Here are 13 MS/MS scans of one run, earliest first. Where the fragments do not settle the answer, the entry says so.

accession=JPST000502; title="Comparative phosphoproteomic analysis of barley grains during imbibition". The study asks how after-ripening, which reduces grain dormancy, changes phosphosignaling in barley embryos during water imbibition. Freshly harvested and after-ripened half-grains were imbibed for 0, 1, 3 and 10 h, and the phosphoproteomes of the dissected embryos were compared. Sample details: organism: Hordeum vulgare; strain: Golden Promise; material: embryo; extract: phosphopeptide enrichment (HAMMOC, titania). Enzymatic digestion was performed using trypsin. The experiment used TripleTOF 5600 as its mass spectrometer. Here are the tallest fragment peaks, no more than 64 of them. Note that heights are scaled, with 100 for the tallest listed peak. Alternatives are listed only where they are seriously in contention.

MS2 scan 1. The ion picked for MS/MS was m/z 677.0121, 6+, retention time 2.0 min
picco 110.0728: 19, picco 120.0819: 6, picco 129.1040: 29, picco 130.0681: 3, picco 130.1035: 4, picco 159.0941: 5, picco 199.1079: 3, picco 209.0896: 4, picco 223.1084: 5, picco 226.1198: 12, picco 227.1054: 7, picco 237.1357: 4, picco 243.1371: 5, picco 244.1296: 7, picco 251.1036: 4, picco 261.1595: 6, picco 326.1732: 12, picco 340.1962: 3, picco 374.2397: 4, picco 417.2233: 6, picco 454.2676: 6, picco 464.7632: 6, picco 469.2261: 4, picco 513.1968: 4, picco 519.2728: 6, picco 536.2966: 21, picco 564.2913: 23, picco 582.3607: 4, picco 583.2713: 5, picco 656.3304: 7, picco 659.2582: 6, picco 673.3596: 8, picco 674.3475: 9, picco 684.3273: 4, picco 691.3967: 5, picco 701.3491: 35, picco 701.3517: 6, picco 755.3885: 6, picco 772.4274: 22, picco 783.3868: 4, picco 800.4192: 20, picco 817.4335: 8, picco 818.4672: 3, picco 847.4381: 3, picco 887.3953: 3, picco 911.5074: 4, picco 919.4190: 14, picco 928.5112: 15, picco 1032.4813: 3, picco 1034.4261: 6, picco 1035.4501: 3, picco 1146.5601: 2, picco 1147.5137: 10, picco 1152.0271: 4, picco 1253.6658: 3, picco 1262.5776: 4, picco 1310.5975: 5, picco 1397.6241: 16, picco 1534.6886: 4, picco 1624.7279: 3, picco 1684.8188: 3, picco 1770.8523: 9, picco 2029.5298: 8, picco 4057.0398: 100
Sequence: RPYFHVKPLDKPELENWHSYLDFIEREEDINK (0.90)
Matched peaks:
mz,ion
110.07,H immonium
120.08,F immonium
159.09,W immonium
237.14,b(2)-17
244.13,y(2)-17
261.16,y(2)
326.17,internal PLD
374.24,y(3)
417.22,b(3)
454.27,internal KPLD
464.76,b(7)(2+)
469.23,internal PELE
536.30,a(4)
564.29,b(4)
583.27,internal PELEN
673.36,a(5)
684.33,b(5)-17
691.40,b(11)(2+)
701.35,b(5)
772.43,a(6)
783.39,b(6)-17
800.42,b(6)
928.51,b(7)
1032.48,y(8)
1253.67,b(10)
1770.85,y(14)
4057.04,precursor

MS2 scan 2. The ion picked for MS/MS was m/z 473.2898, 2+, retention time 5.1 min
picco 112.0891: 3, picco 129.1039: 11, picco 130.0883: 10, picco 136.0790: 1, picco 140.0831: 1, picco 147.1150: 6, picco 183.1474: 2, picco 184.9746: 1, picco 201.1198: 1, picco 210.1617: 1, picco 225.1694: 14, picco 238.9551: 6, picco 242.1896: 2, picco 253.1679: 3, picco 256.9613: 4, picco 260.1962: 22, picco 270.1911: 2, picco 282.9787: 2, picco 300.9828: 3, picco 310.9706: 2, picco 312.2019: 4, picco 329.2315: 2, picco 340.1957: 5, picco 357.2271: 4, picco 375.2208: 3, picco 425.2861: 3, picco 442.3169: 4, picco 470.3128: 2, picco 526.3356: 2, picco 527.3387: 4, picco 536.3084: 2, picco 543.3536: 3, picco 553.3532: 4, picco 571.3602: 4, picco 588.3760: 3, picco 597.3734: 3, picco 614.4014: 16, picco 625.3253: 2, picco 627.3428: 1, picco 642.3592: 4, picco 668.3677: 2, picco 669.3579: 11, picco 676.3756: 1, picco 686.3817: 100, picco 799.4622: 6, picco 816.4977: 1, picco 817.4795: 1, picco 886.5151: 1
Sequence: RLSLTDIK (0.99)
Matched peaks:
mz,ion
130.09,y(1)-17
147.12,y(1)
253.17,b(2)-17
260.20,y(2)
270.19,b(2)
329.23,a(3)
340.20,b(3)-17
357.23,b(3)
375.22,y(3)
470.31,b(4)
553.35,b(5)-18
571.36,b(5)
668.37,b(6)-18
669.36,b(6)-17
676.38,y(6)
686.38,b(6)
799.46,b(7)

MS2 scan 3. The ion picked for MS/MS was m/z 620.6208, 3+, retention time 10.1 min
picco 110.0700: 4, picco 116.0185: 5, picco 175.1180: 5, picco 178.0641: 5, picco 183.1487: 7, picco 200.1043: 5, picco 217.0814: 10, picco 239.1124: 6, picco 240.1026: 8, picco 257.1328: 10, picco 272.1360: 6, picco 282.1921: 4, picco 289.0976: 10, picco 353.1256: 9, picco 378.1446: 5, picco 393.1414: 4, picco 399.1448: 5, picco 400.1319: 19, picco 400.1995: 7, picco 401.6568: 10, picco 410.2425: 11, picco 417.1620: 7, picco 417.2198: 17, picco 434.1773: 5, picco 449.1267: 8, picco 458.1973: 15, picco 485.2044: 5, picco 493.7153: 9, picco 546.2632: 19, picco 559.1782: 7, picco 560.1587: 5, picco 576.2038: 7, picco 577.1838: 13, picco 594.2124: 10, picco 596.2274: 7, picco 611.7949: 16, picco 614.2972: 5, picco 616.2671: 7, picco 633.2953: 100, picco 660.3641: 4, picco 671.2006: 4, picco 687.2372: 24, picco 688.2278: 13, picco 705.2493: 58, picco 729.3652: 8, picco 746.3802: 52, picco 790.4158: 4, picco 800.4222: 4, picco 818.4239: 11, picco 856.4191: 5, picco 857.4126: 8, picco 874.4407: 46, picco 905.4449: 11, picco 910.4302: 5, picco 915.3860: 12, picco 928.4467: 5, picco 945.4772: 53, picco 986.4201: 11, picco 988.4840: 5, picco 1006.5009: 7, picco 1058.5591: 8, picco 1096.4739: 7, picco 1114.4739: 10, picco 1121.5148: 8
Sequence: QQC[Carbamidomethyl]C[Carbamidomethyl]QPLAQISEQNR (0.99)
Matched peaks:
mz,ion
175.12,y(1)
200.10,internal AQ
217.08,internal SE
239.11,b(2)-18
240.10,b(2)-17
272.14,y(2)-17
289.10,internal QC[Carbamidomethyl]
399.14,b(3)-18
400.13,b(3)-17
400.20,y(3)-17
410.24,internal QPLA
417.16,b(3)
417.22,y(3)
449.13,internal QC[Carbamidomethyl]C[Carbamidomethyl]
546.26,y(4)
559.18,b(4)-18
560.16,b(4)-17
577.18,b(4)
616.27,y(5)-17
633.30,y(5)
687.24,b(5)-18
688.23,b(5)-17
705.25,b(5)
729.37,y(6)-17
746.38,y(6)
856.42,y(7)-18
857.41,y(7)-17
874.44,y(7)
915.39,b(7)
928.45,y(8)-17
945.48,y(8)
986.42,b(8)
1058.56,y(9)
1096.47,b(9)-18
1114.47,b(9)

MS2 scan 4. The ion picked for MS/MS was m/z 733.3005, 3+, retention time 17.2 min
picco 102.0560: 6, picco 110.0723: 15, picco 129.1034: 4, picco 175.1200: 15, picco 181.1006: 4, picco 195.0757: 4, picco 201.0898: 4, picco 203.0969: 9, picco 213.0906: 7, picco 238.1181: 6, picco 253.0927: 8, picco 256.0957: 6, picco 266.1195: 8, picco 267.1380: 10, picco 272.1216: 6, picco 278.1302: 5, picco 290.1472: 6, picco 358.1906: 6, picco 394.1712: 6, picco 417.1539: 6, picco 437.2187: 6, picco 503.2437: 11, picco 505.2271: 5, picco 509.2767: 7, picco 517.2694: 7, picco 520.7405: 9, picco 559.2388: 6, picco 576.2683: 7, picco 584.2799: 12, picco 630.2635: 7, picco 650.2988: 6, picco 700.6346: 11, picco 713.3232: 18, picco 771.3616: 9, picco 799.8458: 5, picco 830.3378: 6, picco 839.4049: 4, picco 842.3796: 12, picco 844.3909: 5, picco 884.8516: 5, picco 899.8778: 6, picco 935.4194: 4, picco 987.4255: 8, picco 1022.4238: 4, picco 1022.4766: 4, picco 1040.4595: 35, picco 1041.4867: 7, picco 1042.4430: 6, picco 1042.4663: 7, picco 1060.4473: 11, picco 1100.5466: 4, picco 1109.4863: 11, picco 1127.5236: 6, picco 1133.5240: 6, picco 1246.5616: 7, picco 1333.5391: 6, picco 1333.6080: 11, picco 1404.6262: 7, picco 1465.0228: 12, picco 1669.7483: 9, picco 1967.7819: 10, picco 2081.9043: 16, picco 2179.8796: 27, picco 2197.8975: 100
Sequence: ETAEAGHASHS[Phospho]PTEEFFDR (0.80) / ETAEAGHAS[Phospho]HSPTEEFFDR (0.20)
Matched peaks, taking the likeliest candidate:
mz,ion
102.06,a(1)
110.07,H immonium
175.12,y(1)
213.09,b(2)-18
290.15,y(2)
437.22,y(3)
520.74,y(8)(2+)
559.24,b(6)
584.28,y(4)
700.63,precursor-98(3+)
713.32,y(5)
799.85,y(14)-98(2+)
842.38,y(6)
899.88,y(16)-98(2+)
935.42,y(17)-98(2+)
1022.48,y(8)-18
1040.46,y(8)
1060.45,b(11)-98
1109.49,y(9)-98
1246.56,y(10)-98
1404.63,y(12)-98
1669.75,y(15)-98
1967.78,y(17)
2197.90,precursor

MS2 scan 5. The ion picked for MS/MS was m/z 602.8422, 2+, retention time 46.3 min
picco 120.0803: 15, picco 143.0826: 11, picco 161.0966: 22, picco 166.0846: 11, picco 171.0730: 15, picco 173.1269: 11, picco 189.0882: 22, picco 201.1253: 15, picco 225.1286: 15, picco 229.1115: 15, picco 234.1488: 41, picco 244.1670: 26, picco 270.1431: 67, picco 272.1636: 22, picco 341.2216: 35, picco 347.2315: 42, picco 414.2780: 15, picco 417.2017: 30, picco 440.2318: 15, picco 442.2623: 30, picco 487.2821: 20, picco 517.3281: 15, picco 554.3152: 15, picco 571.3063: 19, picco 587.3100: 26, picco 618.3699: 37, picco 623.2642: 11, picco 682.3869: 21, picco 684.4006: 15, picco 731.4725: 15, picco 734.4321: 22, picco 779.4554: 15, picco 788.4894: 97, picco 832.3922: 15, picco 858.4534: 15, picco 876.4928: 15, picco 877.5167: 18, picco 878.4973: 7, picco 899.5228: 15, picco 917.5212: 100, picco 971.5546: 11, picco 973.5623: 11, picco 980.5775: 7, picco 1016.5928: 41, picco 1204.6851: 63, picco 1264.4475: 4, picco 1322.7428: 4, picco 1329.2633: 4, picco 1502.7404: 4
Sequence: STVEGITGIISK (0.99)
Matched peaks:
mz,ion
171.07,b(2)-18
189.09,b(2)
201.13,internal TV
234.15,y(2)
270.14,b(3)-18
272.16,internal GIT
347.23,y(3)
417.20,b(4)
517.33,y(5)
587.31,b(6)
618.37,y(6)
731.47,y(7)
788.49,y(8)
858.45,b(9)
899.52,y(9)-18
917.52,y(9)
971.55,b(10)
1016.59,y(10)
1204.69,precursor

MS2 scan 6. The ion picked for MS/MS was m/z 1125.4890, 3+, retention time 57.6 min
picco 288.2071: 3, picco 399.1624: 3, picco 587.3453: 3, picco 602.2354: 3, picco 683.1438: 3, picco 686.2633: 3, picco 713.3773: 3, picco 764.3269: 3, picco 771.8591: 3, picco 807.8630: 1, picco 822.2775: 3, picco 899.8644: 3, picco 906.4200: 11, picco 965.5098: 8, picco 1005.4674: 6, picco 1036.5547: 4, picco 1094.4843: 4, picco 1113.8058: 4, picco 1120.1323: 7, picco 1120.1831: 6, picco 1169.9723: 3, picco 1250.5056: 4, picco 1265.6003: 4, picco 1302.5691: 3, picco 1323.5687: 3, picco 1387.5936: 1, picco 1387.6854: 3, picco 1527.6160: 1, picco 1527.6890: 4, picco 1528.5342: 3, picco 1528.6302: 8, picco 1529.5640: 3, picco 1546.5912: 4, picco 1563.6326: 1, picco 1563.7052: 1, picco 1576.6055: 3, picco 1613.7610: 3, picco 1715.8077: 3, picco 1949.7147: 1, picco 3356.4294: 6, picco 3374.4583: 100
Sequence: QGTEADTATHVSS[Phospho]PTPTSNM[Oxidation]DNAGSYAEAVLR (0.65) / QGTEADTATHVS[Phospho]SPTPTSNM[Oxidation]DNAGSYAEAVLR (0.20)
Matched peaks, taking the likeliest candidate:
mz,ion
288.21,y(2)
587.35,y(5)
602.24,b(6)
686.26,b(7)-17
906.42,y(17)(2+)
965.51,y(9)
1005.47,y(19)(2+)
1036.55,y(10)
1094.48,b(11)-17
1169.97,b(22)(2+)
1265.60,y(12)
1546.59,b(15)-17
1563.63,b(15)
3374.46,precursor

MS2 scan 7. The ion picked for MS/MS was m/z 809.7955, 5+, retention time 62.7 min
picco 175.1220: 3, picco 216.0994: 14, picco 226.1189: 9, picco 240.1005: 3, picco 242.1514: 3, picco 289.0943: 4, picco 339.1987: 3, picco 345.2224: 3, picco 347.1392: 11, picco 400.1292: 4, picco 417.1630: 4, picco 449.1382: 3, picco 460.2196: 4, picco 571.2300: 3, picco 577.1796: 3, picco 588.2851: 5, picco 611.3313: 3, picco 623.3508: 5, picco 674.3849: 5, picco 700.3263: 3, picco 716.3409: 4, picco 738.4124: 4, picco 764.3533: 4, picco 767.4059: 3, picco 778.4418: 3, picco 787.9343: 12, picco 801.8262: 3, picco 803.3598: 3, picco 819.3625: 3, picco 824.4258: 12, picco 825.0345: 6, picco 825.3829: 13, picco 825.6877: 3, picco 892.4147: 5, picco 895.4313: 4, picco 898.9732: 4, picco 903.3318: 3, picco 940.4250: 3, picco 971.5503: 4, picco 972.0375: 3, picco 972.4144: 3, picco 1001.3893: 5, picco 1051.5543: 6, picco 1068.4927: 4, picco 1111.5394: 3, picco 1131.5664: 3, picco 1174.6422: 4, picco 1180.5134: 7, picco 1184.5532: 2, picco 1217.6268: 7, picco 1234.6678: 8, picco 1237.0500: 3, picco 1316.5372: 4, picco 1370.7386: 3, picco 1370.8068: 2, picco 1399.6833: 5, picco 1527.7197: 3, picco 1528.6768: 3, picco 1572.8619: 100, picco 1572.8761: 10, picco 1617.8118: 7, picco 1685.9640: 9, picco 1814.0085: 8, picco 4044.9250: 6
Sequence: SQMLQQSSC[Carbamidomethyl]HVLQQQC[Carbamidomethyl]C[Carbamidomethyl]QQLPQIPEQIRHEAVR (0.50) / SQMLQQSSC[Carbamidomethyl]HVLQQQC[Carbamidomethyl]C[Carbamidomethyl]QQLPQIPEQLRHEAVR (0.50)
Matched peaks, taking the likeliest candidate:
mz,ion
175.12,y(1)
216.10,b(2)
226.12,internal PQ
242.15,internal LQ
345.22,y(3)
347.14,b(3)
460.22,b(4)
588.29,b(5)
611.33,y(5)
674.38,y(11)(2+)
700.33,b(12)(2+)
716.34,b(6)
738.41,y(12)(2+)
764.35,b(13)(2+)
803.36,b(7)
892.41,b(15)(2+)
971.55,y(16)(2+)
972.41,b(16)(2+)
1051.55,y(17)(2+)
1131.57,y(18)(2+)
1180.51,b(19)(2+)
1217.63,y(10)-17
1234.67,y(10)
1237.05,b(20)(2+)
1527.72,b(13)
1572.86,y(13)
1685.96,y(14)
1814.01,y(15)
4044.93,precursor

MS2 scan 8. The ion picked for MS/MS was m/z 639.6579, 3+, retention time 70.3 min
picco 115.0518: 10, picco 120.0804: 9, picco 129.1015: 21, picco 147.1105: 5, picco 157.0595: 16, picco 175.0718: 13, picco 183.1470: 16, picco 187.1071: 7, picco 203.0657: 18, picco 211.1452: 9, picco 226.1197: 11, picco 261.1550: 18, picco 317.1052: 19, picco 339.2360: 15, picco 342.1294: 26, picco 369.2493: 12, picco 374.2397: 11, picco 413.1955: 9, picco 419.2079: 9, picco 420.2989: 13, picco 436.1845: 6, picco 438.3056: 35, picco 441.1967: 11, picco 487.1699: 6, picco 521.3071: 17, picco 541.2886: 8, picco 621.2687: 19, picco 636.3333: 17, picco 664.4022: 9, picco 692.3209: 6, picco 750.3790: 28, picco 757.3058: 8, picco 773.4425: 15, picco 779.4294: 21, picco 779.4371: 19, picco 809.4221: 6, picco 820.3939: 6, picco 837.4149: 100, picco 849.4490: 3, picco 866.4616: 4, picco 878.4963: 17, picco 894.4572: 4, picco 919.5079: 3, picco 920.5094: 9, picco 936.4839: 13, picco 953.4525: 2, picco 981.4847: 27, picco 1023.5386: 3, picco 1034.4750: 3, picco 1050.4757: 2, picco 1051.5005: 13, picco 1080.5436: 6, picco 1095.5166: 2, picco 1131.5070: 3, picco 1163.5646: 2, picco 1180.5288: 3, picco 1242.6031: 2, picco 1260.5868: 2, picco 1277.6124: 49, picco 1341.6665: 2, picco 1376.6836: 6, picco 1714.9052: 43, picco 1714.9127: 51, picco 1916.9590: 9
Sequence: SDPIKVPEDVSNDFLNK (0.99)
Matched peaks:
mz,ion
120.08,F immonium
129.10,y(1)-18
147.11,y(1)
175.07,a(2)
183.15,internal PI-28
187.11,internal VS
203.07,b(2)
211.15,internal PI
261.16,y(2)
339.24,internal PIK
342.13,internal PED
374.24,y(3)
413.20,b(4)
419.21,y(7)(2+)
438.31,internal PIKV
441.20,internal VPED
521.31,y(4)
541.29,b(5)
636.33,y(5)
664.40,internal PIKVPE
750.38,y(6)
809.42,y(14)(2+)
820.39,y(7)-17
837.41,y(7)
849.45,b(8)-17
866.46,b(8)
936.48,y(8)
981.48,b(9)
1034.48,y(9)-17
1051.50,y(9)
1080.54,b(10)
1180.53,y(10)
1260.59,y(11)-17
1277.61,y(11)
1376.68,y(12)
1714.91,y(15)
1916.96,precursor

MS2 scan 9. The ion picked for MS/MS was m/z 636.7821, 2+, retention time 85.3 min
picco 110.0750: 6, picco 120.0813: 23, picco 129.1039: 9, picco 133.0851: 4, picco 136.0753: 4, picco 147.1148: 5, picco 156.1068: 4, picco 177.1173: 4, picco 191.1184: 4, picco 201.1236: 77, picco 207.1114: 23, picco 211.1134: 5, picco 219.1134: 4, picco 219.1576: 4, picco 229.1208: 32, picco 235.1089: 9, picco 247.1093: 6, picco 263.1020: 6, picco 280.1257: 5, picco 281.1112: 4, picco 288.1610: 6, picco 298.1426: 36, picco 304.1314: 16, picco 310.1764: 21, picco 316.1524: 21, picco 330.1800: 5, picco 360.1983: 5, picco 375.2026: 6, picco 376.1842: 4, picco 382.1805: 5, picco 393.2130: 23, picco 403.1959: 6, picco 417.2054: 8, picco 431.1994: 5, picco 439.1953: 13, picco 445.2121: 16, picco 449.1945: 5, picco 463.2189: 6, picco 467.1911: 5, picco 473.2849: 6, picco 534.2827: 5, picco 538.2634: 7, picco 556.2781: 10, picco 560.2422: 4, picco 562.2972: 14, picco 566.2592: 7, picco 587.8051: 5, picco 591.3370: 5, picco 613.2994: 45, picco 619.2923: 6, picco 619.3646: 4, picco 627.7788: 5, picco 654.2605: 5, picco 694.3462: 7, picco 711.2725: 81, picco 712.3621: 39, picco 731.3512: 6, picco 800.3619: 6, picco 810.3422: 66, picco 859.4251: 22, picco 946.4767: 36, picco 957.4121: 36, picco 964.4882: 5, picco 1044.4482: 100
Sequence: DLSFVGYT[Phospho]YK (0.99)
Matched peaks:
mz,ion
120.08,F immonium
129.10,y(1)-18
136.08,Y immonium
147.11,y(1)
201.12,a(2)
229.12,b(2)
235.11,internal SF
288.16,a(3)
298.14,b(3)-18
310.18,y(2)
316.15,b(3)
393.21,y(3)-98
445.21,b(4)-18
463.22,b(4)
556.28,y(4)-98
562.30,b(5)
613.30,y(5)-98
627.78,precursor-18(2+)
654.26,y(4)
711.27,y(5)
712.36,y(6)-98
810.34,y(6)
859.43,y(7)-98
946.48,y(8)-98
957.41,y(7)
1044.45,y(8)

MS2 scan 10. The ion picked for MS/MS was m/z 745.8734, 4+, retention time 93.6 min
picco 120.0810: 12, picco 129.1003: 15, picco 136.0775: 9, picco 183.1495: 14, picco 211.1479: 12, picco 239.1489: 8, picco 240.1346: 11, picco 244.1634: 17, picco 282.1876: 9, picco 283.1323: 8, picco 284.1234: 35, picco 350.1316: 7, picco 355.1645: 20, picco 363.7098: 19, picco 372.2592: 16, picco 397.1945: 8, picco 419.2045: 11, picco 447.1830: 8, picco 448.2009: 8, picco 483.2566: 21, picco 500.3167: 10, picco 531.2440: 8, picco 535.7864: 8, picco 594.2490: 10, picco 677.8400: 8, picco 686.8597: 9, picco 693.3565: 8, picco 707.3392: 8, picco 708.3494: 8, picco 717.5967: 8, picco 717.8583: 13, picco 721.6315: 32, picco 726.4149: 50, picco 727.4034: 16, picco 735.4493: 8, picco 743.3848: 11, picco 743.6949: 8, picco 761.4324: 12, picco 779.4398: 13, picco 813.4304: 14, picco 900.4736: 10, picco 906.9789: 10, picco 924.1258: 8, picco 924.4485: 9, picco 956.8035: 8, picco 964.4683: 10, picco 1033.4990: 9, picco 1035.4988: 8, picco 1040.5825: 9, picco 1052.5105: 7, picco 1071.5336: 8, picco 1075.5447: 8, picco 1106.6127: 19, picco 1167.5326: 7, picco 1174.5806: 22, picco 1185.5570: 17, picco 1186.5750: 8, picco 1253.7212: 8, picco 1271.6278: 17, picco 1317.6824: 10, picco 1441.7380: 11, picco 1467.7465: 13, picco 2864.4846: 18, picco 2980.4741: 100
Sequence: LPADYFPDRVPITIVDT[Phospho]SSSPEQKPK (0.50) / LPADYFPDRVPITIVDTS[Phospho]SSPEQKPK (0.45)
Matched peaks, taking the likeliest candidate:
mz,ion
120.08,F immonium
129.10,y(1)-18
136.08,Y immonium
183.15,a(2)
211.15,b(2)
244.16,y(2)
284.12,internal PAD
350.13,internal ADY
363.71,y(6)(2+)
372.26,y(3)
447.18,internal PADY
483.26,internal PEQK
500.32,y(4)
535.79,y(10)-98(2+)
594.25,internal PADYF
707.34,b(6)
717.60,y(25)(4+)
726.41,y(6)
743.38,b(13)(2+)
813.43,y(7)
900.47,y(8)
906.98,b(16)(2+)
924.13,y(24)(3+)
1174.58,b(10)
1185.56,y(11)-98
1271.63,b(11)
1467.75,b(13)-18
2980.47,precursor

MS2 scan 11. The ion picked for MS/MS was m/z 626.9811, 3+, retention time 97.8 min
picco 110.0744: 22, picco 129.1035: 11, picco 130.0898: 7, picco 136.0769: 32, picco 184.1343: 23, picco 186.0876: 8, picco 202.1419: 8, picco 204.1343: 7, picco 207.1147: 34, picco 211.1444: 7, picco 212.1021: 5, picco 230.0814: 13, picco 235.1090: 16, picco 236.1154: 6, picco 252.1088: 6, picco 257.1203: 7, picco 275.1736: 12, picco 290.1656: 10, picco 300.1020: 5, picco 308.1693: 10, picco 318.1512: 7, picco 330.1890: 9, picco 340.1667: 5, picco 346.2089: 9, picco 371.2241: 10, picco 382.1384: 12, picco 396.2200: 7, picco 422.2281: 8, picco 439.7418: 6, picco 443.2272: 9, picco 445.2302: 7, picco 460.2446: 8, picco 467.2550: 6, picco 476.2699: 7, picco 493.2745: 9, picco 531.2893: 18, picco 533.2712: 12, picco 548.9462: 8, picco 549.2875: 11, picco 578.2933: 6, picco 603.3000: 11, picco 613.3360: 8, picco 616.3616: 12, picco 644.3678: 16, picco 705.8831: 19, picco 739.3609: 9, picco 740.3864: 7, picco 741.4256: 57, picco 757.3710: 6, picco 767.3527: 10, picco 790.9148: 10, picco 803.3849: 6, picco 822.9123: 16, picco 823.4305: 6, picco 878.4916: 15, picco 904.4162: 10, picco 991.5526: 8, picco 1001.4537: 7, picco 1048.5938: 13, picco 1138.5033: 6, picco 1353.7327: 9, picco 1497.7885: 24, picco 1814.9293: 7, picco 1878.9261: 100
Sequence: AYM[Oxidation]SGPAHGIHPLANAAGK (0.99)
Matched peaks:
mz,ion
129.10,y(1)-18
136.08,Y immonium
186.09,internal AN
204.13,y(2)
207.11,a(2)
211.14,internal PL
235.11,b(2)
275.17,y(3)
308.17,internal HGI
346.21,y(4)
382.14,b(3)
439.74,y(9)(2+)
443.23,y(5)-17
445.23,internal HGIH
460.24,y(5)
531.29,y(6)
548.95,y(17)(3+)
603.30,y(18)(3+)
644.37,y(7)
705.88,y(15)(2+)
740.39,y(16)-18(2+)
741.43,y(8)
767.35,b(15)(2+)
790.91,y(17)-64(2+)
822.91,y(17)(2+)
878.49,y(9)
991.55,y(10)
1001.45,b(10)
1048.59,y(11)
1138.50,b(11)
1353.73,y(14)
1497.79,y(16)
1878.93,precursor

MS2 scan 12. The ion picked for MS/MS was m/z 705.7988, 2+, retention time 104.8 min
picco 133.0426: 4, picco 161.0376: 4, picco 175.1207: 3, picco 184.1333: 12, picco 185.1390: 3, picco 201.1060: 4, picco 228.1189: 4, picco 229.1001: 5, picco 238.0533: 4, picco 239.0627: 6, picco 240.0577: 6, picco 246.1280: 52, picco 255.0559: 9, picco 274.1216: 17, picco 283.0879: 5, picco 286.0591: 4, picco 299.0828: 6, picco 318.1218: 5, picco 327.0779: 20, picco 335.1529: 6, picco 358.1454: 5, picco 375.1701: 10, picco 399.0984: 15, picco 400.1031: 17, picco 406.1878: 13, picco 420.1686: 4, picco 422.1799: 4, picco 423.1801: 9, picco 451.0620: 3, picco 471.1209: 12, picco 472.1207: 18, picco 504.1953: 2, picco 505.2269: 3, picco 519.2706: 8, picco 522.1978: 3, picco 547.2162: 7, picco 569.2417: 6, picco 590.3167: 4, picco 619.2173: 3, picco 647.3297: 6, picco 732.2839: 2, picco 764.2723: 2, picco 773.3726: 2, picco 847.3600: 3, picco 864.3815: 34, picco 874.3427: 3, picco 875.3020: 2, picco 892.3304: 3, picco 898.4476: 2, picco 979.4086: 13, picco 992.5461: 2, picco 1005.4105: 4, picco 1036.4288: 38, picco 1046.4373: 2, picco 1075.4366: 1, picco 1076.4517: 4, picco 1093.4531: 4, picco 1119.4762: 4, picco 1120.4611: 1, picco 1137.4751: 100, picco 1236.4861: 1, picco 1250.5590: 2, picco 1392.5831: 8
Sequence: C[Carbamidomethyl]ITGDC[Carbamidomethyl]GGALAC[Carbamidomethyl]R (0.99)
Matched peaks:
mz,ion
133.04,a(1)
175.12,y(1)
246.13,a(2)
274.12,b(2)
318.12,y(2)-17
335.15,y(2)
375.17,b(3)
406.19,y(3)
519.27,y(4)
547.22,b(5)
569.24,y(11)(2+)
590.32,y(5)
647.33,y(6)
764.27,b(7)
847.36,y(8)-17
864.38,y(8)
892.33,b(9)
979.41,y(9)
1005.41,b(10)
1036.43,y(10)
1076.45,b(11)
1119.48,y(11)-18
1120.46,y(11)-17
1137.48,y(11)
1236.49,b(12)
1250.56,y(12)

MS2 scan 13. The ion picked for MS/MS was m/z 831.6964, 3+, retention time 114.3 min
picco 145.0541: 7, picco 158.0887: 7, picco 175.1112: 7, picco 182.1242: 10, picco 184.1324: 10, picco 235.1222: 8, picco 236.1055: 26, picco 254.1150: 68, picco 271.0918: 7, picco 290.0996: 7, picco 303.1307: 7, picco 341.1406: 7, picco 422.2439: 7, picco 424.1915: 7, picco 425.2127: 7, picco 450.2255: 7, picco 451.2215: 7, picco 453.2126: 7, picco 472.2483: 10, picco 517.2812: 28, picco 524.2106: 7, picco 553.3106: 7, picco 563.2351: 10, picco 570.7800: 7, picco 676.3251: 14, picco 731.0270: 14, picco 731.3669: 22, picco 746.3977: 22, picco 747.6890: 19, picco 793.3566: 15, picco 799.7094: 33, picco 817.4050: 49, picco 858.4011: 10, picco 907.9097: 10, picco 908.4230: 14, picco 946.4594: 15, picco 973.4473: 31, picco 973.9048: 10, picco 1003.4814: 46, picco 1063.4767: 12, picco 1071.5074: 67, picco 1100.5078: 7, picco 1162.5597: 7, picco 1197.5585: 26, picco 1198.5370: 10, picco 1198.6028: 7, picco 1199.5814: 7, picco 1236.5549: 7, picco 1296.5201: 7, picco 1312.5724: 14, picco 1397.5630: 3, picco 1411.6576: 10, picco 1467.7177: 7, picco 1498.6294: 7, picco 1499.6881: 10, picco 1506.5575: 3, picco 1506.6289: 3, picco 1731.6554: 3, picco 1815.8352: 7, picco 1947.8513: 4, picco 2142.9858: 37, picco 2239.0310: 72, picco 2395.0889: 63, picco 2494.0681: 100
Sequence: SS[Phospho]PPVMTTNSVDGHGEAAASPSASR (0.65) / S[Phospho]SPPVMTTNSVDGHGEAAASPSASR (0.35)
Matched peaks, taking the likeliest candidate:
mz,ion
254.12,b(3)-98
303.13,internal TNS
517.28,y(5)
570.78,y(12)(2+)
817.41,y(9)
907.91,y(19)(2+)
946.46,y(10)
973.45,y(20)(2+)
1003.48,y(11)
1071.51,y(22)(2+)
1197.56,y(13)
1198.54,b(12)-98
1296.52,b(12)
1312.57,y(14)
1411.66,y(15)
2239.03,y(23)